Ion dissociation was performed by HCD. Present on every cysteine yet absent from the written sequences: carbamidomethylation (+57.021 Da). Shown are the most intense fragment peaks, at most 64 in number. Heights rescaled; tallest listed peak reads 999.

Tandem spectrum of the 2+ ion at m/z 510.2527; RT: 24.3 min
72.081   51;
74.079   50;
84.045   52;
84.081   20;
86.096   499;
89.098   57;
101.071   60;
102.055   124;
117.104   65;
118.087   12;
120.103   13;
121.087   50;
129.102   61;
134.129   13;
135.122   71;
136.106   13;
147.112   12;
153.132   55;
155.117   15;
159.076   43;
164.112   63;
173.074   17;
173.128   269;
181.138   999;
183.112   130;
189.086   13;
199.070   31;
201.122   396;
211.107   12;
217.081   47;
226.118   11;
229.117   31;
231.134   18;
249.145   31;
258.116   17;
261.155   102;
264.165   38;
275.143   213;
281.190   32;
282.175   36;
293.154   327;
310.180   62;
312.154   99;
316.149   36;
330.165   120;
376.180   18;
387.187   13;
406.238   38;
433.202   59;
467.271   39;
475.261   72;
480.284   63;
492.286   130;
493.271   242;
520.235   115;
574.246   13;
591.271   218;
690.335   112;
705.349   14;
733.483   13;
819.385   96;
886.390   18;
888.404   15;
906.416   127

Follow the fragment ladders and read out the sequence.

Neutral precursor mass: 1018.491 Da, from m/z 510.2527 at charge 2+.

Take water plus a proton (19.018) as the start and read the y series from the C-terminus:
y1 147.112: +128.094 = K
y2 261.155: +114.043 = N
y3 376.180: +115.025 = D
y4 433.202: +57.022 = G
y5 520.235: +87.033 = S
y6 591.271: +71.036 = A
y7 690.335: +99.064 = V
y8 819.385: +129.050 = E
y9 906.416: +87.031 = S
Subtracting the last y ion from MH+: 113.08 = L/I

b ions read from the N-terminal end; the starting point is a proton (1.007):
b2 201.122: +200.115 = possibly L/I + S, or T + V
b3 330.165: +129.043 = E

LSEVASGDNK is the matched peptide, and its calculated mass is 1018.493 Da. The steps do not tell L from I, so the letters chosen there are not shown by the ladders.

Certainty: 0.99
Peaks accounted for:
| m/z | ion |
|---|---|
| 147.112 | y1 |
| 261.155 | y2 |
| 376.180 | y3 |
| 433.202 | y4 |
| 520.235 | y5 |
| 591.271 | y6 |
| 690.335 | y7 |
| 819.385 | y8 |
| 906.416 | y9 |
| 201.122 | b2 |
| 330.165 | b3 |
| 129.102 | y1-H2O |
| 574.246 | y6-NH3 |
| 888.404 | y9-H2O |
| 183.112 | b2-H2O |
| 312.154 | b3-H2O |
| 173.128 | a2 |
| 159.076 | int. AS |
| 189.086 | int. SE-CO |
| 199.070 | int. SE-H2O |
| 211.107 | int. EV-H2O |
| 217.081 | int. SE |
| 229.117 | int. EV |
| 316.149 | int. SEV |
| 387.187 | int. SEVA |
| 72.081 | V immonium |
| 84.045 | E-H2O immonium |
| 84.081 | K-NH3 immonium |
| 86.096 | L/I immonium |
| 102.055 | E immonium |